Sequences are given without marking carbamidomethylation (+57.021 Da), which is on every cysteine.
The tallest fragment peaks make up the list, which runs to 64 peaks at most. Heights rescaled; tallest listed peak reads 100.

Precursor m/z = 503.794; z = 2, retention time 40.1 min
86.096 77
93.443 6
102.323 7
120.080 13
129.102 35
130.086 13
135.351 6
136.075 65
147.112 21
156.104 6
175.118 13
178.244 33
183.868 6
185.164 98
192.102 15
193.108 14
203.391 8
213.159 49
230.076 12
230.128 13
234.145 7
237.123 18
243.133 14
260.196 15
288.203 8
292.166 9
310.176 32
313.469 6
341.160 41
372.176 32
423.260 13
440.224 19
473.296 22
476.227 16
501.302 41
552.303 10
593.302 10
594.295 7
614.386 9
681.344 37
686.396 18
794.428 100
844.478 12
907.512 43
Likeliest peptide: VLLEEIYK 99%
PTMs: none | Calculated monoisotopic mass: 1005.5746 Da | Bonds covered: 7 of 7 | Precursor neutral mass: 1005.573 Da
Fragment annotation: 794.428 -> y6, 185.164 -> a2, 86.096 -> immonium L/I, 136.075 -> immonium Y, 213.159 -> b2, 907.512 -> y7, 681.344 -> y5, 129.102 -> y1-18, 310.176 -> y2, 372.176 -> internal LEE, 147.112 -> y1, 243.133 -> internal LE, 130.086 -> y1-17, 423.260 -> y3, 552.303 -> y4, 292.166 -> y2-18

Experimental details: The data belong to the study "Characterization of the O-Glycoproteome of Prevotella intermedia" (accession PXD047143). Sample: Prevotella intermedia ATCC 25611 = DSM 20706. Experimental condition: strain: ATCC 25611. The peptides result from digestion with trypsin. Spectra from Orbitrap Fusion Lumos.